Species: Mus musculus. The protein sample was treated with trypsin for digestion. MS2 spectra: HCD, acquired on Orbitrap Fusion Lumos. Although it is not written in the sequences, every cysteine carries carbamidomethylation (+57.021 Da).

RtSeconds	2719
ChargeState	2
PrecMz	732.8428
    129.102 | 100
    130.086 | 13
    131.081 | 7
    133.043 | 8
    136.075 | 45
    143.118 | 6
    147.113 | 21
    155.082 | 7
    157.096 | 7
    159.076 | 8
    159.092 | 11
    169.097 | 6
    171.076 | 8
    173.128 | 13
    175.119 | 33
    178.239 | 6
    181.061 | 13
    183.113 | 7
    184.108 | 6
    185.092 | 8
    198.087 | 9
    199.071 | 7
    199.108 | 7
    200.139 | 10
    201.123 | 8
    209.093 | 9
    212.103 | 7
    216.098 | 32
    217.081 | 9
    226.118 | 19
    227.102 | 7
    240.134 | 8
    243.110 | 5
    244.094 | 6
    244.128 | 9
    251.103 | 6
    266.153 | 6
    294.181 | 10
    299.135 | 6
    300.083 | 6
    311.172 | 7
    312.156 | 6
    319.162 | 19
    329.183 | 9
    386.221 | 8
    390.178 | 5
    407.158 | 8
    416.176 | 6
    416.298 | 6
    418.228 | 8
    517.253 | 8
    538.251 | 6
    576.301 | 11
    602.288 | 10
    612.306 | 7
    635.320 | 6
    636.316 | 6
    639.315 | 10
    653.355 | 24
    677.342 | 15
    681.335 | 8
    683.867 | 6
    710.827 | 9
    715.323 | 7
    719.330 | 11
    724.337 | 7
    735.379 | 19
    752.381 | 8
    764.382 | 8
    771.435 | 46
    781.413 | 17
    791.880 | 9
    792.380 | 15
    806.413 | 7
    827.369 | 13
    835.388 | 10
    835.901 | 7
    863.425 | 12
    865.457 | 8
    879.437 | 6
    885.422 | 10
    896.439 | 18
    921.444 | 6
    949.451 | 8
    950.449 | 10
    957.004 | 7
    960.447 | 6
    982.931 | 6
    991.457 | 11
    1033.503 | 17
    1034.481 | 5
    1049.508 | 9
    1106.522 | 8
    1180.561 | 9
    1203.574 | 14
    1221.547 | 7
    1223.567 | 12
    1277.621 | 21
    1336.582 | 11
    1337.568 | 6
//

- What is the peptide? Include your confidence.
  KDGDWWTGTVGDK (99%)

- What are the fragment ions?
  147.113 = y1; 319.162 = y3; 418.228 = y4; 576.301 = y6; 677.342 = y7; 863.425 = y8; 1049.508 = y9; 1221.547 = y11; 1336.582 = y12; 244.128 = b2; 416.176 = b4; 129.102 = y1-H2O; 130.086 = y1-NH3; 226.118 = b2-H2O; 227.102 = b2-NH3; 724.337 = precursor-NH3(2+); 159.092 = immonium W
Looks chimeric with: SQTNLTDCPFHDQPHLMR [z=3] - 175.119 = y1; 216.098 = b2; 653.355 = y5; 781.413 = y6; 896.439 = y7; 1033.503 = y8; 1180.561 = y9; 1277.621 = y10